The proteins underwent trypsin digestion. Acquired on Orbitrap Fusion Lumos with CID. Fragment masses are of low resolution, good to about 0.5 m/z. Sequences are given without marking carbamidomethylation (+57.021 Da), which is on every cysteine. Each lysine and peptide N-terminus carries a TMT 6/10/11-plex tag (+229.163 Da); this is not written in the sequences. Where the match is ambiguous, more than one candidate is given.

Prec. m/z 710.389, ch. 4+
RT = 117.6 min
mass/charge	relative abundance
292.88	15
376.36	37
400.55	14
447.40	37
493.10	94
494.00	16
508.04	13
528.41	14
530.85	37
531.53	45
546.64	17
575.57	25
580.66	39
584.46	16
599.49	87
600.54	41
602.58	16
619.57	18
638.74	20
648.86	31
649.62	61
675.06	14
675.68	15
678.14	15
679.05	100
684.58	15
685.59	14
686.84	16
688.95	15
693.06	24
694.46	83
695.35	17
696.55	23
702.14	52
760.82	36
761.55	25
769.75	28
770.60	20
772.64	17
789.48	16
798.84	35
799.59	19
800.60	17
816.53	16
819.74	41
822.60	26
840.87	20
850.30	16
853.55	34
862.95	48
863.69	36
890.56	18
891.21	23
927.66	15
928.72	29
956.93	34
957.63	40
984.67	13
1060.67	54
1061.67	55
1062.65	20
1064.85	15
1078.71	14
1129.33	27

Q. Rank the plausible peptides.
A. QIGAISQGMSVQLHVPYSEHAK [99%]

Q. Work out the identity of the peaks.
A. 376.36 -> y1; 447.40 -> y2; 584.46 -> y3; 292.88 -> y3 2+; 1060.67 -> y7; 530.85 -> y7 2+; 580.66 -> y8 2+; 769.75 -> y11 2+; 546.64 -> y12 3+; 862.95 -> y13 2+; 575.57 -> y13 3+; 956.93 -> y15 2+; 528.41 -> b3; 599.49 -> b4; 799.59 -> b6; 927.66 -> b7; 984.67 -> b8; 840.87 -> b14 2+; 684.58 -> a5; 600.54 -> b4 isotope

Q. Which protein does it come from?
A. Nuclear receptor corepressor 2 (NCOR2, Q9Y618), residues 1121 to 1142.

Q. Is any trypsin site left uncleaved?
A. The peptide contains none.